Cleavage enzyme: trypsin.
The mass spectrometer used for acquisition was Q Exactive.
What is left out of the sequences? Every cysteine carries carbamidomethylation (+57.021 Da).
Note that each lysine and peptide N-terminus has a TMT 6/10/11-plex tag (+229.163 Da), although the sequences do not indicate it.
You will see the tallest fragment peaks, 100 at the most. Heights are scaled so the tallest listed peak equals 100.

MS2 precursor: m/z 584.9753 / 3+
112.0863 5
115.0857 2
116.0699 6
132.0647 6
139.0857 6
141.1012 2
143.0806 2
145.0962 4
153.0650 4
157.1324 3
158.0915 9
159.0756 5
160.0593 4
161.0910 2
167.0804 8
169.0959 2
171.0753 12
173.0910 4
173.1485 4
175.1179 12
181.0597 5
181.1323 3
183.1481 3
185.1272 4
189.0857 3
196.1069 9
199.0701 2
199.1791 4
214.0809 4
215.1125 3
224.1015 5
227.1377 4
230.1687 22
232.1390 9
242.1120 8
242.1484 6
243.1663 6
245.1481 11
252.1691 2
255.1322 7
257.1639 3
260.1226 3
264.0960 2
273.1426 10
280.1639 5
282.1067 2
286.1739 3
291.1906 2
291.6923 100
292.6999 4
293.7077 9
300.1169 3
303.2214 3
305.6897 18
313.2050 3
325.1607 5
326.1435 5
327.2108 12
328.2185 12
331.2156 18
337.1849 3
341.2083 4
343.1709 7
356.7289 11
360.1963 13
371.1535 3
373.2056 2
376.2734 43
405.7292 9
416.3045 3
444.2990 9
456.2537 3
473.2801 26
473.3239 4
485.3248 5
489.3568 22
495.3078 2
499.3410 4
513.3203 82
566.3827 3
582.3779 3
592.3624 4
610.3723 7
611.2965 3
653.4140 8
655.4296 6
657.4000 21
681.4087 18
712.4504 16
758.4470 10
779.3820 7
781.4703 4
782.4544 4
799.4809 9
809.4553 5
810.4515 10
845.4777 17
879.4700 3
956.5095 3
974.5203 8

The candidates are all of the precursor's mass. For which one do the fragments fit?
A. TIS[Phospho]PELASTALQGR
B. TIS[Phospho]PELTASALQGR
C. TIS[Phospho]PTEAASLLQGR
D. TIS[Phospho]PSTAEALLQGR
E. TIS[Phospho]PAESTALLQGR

E: TIS[Phospho]PAESTALLQGR.

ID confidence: 0.99
Identified fragments: 112.0863 is imm R-NH3, 158.0915 is y1-NH3, 175.1179 is y1, 215.1125 is y2-NH3, 230.1687 is whole tag, 232.1390 is y2, 242.1120 is int STA-H2O, 260.1226 is int STA, 286.1739 is int TAL, 303.2214 is a1, 331.2156 is b1, 343.1709 is y3-NH3, 360.1963 is y3, 373.2056 is int STAL, 416.3045 is a2, 444.2990 is b2, 456.2537 is y4-NH3, 473.2801 is y4, 513.3203 is b3-H3PO4, 610.3723 is b4-H3PO4, 611.2965 is b3, 657.4000 is y6, 681.4087 is b5-H3PO4, 758.4470 is y7, 779.3820 is b5, 810.4515 is b6-H3PO4, 845.4777 is y8, 956.5095 is y9-H2O, 974.5203 is y9